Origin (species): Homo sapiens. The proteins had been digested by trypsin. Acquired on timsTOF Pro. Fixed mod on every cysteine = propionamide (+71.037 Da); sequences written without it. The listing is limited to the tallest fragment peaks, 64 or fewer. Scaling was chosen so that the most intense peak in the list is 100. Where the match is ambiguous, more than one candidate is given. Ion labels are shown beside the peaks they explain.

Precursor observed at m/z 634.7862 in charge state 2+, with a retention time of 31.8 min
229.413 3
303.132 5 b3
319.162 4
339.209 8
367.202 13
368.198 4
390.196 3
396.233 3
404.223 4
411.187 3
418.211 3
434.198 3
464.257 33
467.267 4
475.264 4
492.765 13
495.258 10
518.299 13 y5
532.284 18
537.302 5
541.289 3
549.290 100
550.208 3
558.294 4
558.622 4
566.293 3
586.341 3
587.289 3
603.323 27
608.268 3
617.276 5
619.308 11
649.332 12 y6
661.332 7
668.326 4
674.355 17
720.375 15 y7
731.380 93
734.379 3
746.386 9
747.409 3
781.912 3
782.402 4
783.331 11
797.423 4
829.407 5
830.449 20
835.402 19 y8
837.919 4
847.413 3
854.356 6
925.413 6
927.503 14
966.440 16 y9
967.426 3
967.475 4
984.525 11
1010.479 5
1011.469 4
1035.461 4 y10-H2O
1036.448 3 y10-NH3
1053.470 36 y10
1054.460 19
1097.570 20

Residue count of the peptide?
12 residues long.

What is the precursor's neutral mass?
1267.558 Da, which is the difference m/z − 1.00728 multiplied by 2.

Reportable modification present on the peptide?
The answer is no.

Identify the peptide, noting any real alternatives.
SQSMDAMGLSNK
Reliability: 99%
Alternatives: none found

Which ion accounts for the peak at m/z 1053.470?
The peak at m/z 1053.470 belongs to y10, i.e. the last 10 residues (SMDAMGLSNK), charge 1+.